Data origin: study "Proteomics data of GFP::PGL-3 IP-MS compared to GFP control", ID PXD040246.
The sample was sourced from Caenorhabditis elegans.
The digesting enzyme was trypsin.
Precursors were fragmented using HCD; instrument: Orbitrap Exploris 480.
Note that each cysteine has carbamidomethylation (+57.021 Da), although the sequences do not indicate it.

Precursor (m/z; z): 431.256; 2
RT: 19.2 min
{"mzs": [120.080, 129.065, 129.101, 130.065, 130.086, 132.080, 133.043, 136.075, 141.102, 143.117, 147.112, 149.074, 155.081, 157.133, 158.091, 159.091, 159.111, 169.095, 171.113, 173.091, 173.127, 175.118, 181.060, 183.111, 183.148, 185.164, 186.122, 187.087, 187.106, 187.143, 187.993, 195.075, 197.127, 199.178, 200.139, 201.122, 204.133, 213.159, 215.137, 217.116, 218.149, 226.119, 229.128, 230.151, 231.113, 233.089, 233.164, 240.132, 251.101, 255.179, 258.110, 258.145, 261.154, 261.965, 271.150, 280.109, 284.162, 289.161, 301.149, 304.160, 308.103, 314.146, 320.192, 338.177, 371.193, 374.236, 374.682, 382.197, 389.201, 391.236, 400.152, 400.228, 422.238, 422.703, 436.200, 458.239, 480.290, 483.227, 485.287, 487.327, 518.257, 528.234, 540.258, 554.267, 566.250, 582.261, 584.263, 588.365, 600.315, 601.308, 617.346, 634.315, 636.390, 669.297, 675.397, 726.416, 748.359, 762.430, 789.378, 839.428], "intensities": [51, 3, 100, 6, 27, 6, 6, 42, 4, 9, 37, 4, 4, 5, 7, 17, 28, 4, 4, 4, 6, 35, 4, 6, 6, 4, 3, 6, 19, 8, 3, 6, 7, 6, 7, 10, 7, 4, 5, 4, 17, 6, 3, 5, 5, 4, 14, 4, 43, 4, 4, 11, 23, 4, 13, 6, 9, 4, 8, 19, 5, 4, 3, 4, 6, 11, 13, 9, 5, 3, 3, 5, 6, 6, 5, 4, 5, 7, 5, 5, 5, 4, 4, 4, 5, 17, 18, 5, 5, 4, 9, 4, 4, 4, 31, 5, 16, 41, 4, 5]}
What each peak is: 147.112 [y1 +K] | 261.154 [y2 +N] | 374.236 [y3 +L] | 487.327 [y4 +L] | 588.365 [y5 +T] | 675.397 [y6 +S] | 762.430 [y7 +S] | 187.106 [b2 +VS] | 129.101 [y1-H2O] | 130.086 [y1-NH3] | 169.095 [b2-H2O] | 159.111 [a2] | 389.201 [internal-SSTL]
Top candidate: VSSTLLNK
Confidence: high, 99%
Modified residues: none
Elemental formula: C37H68N10O13
Matched intensity: 32%
Bonds covered: 7 of 7
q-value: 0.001
Protein: Kinesin-like protein (zen-4, Q8MQ03)
Location: 277-284
Species: Caenorhabditis elegans
Stretches of unproven order: none